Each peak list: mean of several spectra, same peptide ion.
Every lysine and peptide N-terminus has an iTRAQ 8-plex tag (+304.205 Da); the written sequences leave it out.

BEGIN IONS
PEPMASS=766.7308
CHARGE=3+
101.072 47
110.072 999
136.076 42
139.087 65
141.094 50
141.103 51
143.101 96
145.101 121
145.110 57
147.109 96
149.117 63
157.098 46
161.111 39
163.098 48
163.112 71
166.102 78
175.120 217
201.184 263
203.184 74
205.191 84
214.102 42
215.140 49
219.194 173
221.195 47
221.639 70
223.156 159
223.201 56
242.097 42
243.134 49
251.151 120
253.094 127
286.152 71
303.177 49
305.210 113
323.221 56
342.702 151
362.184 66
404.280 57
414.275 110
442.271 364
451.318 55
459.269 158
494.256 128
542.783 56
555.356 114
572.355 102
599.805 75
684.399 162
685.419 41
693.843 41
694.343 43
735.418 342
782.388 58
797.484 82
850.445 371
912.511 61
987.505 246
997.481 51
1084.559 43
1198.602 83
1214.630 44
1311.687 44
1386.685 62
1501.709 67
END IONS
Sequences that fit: {"HIEIN[Deamidated]GDNLHDYLGVQR": "99%"}
Formula: C93[13C]7H156N29[15N]O32
Theoretical neutral mass: 2297.1707 Da
Matched intensity: 73%
Residues whose order the peaks leave open: G6-D7, G14-V15
Labelled peaks:
  101.072 immonium Q
  110.072 immonium H
  136.076 immonium Y
  157.098 int(GV)
  175.120 y1
  215.140 int(IE-CO)
  221.639 b1++
  223.156 int(LH-CO)
  243.134 int(IE)
  251.151 int(LH)
  253.094 int(HD)
  286.152 y2-NH3
  303.177 y2
  305.210 intact tag
  342.702 b3++
  414.275 a1
  442.271 b1
  459.269 y4
  494.256 y8++
  542.783 b7++
  555.356 b2
  572.355 y5
  599.805 b8++
  684.399 b3
  693.843 y12++
  694.343 y12++ iso1
  735.418 y6
  782.388 b11++
  797.484 b4
  850.445 y7
  912.511 b5
  987.505 y8
  1084.559 b7
  1198.602 b8
  1214.630 y10
  1311.687 b9
  1386.685 y12
  1501.709 y13

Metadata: Organism of origin: Escherichia coli. Precursors were fragmented using HCD.